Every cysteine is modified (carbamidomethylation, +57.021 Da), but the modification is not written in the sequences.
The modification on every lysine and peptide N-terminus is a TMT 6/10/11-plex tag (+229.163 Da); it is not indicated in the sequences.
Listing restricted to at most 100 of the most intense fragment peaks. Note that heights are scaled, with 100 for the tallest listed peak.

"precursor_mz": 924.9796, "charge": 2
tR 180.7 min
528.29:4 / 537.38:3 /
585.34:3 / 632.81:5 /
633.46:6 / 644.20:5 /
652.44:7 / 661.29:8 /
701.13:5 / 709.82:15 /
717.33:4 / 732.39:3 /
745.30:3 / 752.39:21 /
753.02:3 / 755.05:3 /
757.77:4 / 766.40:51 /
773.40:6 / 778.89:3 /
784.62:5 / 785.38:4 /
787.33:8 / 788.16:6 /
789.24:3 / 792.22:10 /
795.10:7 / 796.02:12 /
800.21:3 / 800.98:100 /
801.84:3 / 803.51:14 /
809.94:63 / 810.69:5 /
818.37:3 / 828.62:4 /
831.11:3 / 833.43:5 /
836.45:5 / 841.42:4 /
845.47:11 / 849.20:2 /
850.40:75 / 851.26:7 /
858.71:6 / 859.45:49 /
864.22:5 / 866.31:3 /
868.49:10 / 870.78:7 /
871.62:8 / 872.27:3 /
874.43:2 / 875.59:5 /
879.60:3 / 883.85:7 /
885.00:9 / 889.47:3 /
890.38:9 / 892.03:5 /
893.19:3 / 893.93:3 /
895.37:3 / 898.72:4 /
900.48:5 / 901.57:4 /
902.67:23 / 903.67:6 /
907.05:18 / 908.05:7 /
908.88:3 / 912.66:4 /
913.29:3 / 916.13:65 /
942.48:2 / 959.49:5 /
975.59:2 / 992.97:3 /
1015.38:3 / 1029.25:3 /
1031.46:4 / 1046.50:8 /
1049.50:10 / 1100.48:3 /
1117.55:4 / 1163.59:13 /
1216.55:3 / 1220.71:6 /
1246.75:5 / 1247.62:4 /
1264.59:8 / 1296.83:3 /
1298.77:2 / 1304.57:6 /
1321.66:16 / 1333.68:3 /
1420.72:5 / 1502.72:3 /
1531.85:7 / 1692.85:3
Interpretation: REEEEFNTGPLSVL
P(correct): 0.99
Next best: n/a
Formula: C78[13C]4H130N19[15N]O28; Matched intensity: 46%; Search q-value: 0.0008; Observed mass: 1847.945 Da; Cleavage: one end was not made by the enzyme; Order not shown by the fragments: R1-E4, E5-F6
Annotation: y_5 528.29 | y_6 585.34 | b_9²⁺ 661.29 | b_10²⁺ 709.82 | b_11²⁺ 766.40 | b_4 773.40 | b_12-H2O²⁺ 800.98 | b_12²⁺ 809.94 | b_13²⁺ 859.45 | a_5 874.43 | precursor-H2O²⁺ 916.13 | b_6-H2O 1031.46 | b_6 1049.50 | b_7 1163.59 | b_8 1264.59 | b_9-NH3 1304.57 | b_9 1321.66 | b_11 1531.85

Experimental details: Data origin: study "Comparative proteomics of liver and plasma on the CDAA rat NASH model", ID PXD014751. Sampled organism(s): Rattus norvegicus. The sample: strain: Han Wistar (RjHan:WI); time: 12 weeks on diet; diet: CDAA and CSAA animals mixed in one TMT plex. For digestion, trypsin was used. For these measurements the instrument was Orbitrap Fusion Lumos and fragmentation was done by CID. The fragment scans are low resolution (about ±0.5 m/z).